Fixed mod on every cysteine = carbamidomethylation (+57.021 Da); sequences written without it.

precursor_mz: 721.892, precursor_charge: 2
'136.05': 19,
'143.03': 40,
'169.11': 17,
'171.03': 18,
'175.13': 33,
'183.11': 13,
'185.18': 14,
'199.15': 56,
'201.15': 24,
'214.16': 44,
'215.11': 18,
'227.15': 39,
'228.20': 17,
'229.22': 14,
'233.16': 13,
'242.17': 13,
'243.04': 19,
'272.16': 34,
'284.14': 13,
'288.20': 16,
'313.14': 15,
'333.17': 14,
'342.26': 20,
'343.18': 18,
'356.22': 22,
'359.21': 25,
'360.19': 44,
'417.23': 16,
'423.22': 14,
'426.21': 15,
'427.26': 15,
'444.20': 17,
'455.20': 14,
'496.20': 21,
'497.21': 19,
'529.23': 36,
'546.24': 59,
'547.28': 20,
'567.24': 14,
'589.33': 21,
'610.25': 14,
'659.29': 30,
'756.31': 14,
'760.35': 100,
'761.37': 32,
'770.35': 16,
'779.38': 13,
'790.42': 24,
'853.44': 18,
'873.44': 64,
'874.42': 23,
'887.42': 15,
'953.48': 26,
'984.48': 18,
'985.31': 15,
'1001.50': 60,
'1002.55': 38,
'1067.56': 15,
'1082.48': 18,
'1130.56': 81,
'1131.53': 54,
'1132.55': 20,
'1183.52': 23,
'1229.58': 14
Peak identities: y1+ +R 175.13; y3+ +GQ 360.19; y4+ +W 546.24; y5+ +I 659.29; y6+ +T 760.35; y7+ +L 873.44; y8+ +Q 1001.50; y9+ +E 1130.56; y10+ +V 1229.58; b2+ +AA 143.03; b3+ +A 214.16; b4+ +V 313.14; y4-NH3+ 529.23; y8-NH3+ 984.48; y4+ isotope 547.28; y6+ isotope 761.37; y7+ isotope 874.42; y8+ isotope 1002.55; y9+ isotope 1131.53
First choice: AAAVEQLTIWGQR
Assignment confidence: confident
Formula: C64H103N19O19
Share of listed intensity explained: 49%
Cleavages seen: 10 of 12
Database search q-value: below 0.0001
Protein: Signal recognition particle receptor FtsY (ftsY, Q118A5)
Location: 391-403
Measured neutral mass: 1441.769 Da
Order taken from the database: G11-Q12

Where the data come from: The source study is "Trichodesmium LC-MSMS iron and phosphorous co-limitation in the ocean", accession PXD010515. organism=Trichodesmium erythraeum IMS101. Conditions of this sample: strain: IMS101. Cleavage enzyme: trypsin. Analysis was carried out on Orbitrap Fusion. MS2 resolution: low (0.5 m/z tolerance).